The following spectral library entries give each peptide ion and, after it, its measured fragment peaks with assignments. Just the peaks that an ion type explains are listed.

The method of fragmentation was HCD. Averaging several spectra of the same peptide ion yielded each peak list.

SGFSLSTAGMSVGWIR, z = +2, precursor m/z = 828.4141
1) (117.065 18) (a2)
2) (120.081 740) (immonium F)
3) (145.061 42) (b2)
4) (158.093 21) (y1-NH3)
5) (159.091 51) (immonium W)
6) (173.128 131) (int. SL-CO)
7) (175.119 272) (y1)
8) (201.123 140) (int. SL)
9) (217.097 119) (int. FS-H2O)
10) (230.114 26) (int. TAG)
11) (235.107 108) (int. FS)
12) (244.108 36) (int. GW)
13) (264.133 56) (a3)
14) (270.143 48) (int. SLS-H2O)
15) (271.177 43) (y2-NH3)
16) (274.117 107) (b3-H2O)
17) (288.155 26) (int. SLS)
18) (288.202 156) (y2)
19) (292.128 251) (b3)
20) (351.165 32) (a4)
21) (361.152 298) (b4-H2O)
22) (362.150 32) (b4-H2O M+1)
23) (379.160 151) (b4)
24) (474.230 33) (b5-H2O)
25) (514.278 29) (y4-NH3)
26) (531.304 228) (y4)
27) (630.371 58) (y5)
28) (717.400 280) (y6)
29) (848.451 153) (y7)
30) (905.466 824) (y8)
31) (976.501 492) (y9)
32) (1077.550 494) (y10)
33) (1146.576 45) (y11-H2O)
34) (1164.581 999) (y11)
35) (1277.667 156) (y12)
How sure: confident

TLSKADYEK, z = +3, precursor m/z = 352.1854
1) (187.143 999) (a2)
2) (215.139 50) (b2)
3) (293.112 41) (int. YE)
4) (346.181 164) (parent-H2O(3+))
5) (350.133 41) (int. ADY)
6) (377.190 60) (y6(2+))
7) (420.707 701) (y7(2+))
8) (439.216 60) (y3)
9) (477.248 370) (y8(2+))
10) (554.238 66) (y4)
11) (625.283 454) (y5)
How sure: confident

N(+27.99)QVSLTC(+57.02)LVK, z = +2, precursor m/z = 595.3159
1) (147.112 128) (y1)
2) (243.107 58) (a2)
3) (246.181 46) (y2)
4) (253.092 194) (b2-H2O)
5) (254.076 59) (b2-NH3)
6) (271.102 764) (b2)
7) (342.176 55) (a3)
8) (352.165 39) (b3-H2O)
9) (359.263 32) (y3)
10) (370.171 261) (b3)
11) (439.190 66) (b4-H2O)
12) (457.201 33) (b4)
13) (519.291 69) (y4)
14) (586.308 338) (parent-H2O(2+))
15) (586.807 382) (parent-NH3(2+))
16) (620.340 206) (y5)
17) (733.427 117) (y6)
18) (820.456 999) (y7)
19) (919.521 167) (y8)
How sure: confident